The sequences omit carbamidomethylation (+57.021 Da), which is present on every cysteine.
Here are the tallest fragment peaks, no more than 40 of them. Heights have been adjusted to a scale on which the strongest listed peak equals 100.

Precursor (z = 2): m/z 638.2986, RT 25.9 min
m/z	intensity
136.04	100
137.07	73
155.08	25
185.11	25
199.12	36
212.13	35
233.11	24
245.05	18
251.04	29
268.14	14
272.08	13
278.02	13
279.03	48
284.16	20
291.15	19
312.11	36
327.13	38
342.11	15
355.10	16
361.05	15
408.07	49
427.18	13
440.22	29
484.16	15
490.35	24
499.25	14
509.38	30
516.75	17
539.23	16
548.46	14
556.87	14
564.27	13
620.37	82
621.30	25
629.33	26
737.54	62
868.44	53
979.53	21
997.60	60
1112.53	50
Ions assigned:
ion	m/z
y1	155.08
a2	251.04
b2	279.03
y2	291.15
b3	408.07
y8-H2O²⁺	490.35
y8²⁺	499.25
y4	509.38
b4	539.23
y9²⁺	556.87
precursor-H2O²⁺	629.33
y6	737.54
y7	868.44
y8-H2O	979.53
y8	997.60
y9	1112.53
ID: YDEMVESMK[Label:13C(6)15N(2)]K[Label:13C(6)15N(2)] (99%)
Calculated monoisotopic mass: 1274.5858 Da
Mass error: -2.4 ppm
Share of listed intensity explained: 44%
From protein: 14-3-3 protein epsilon (YWHAE, P62258)
Location: 20-29
Taxon: Homo sapiens
Observed mass: 1274.583 Da
Residues whose order the peaks leave open: V5-E6, S7-M8

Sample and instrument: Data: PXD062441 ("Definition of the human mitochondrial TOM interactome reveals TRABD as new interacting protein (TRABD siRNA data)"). The sample was sourced from Homo sapiens. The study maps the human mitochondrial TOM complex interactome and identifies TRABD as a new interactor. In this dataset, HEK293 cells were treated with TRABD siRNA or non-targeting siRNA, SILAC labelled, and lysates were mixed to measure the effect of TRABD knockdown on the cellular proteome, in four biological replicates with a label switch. Recorded for this sample: strain: HEK293 Flp-In T-REx; material: whole cell lysate; medium: SILAC DMEM high glucose with 10% dialyzed FBS; time: 72 h after siRNA transfection; silac mix: TRABD siRNA versus non-targeting siRNA. Proteolysis was carried out with trypsin. For these measurements the instrument was Orbitrap Ascend and fragmentation was done by HCD. MS2 resolution: low (0.5 m/z tolerance).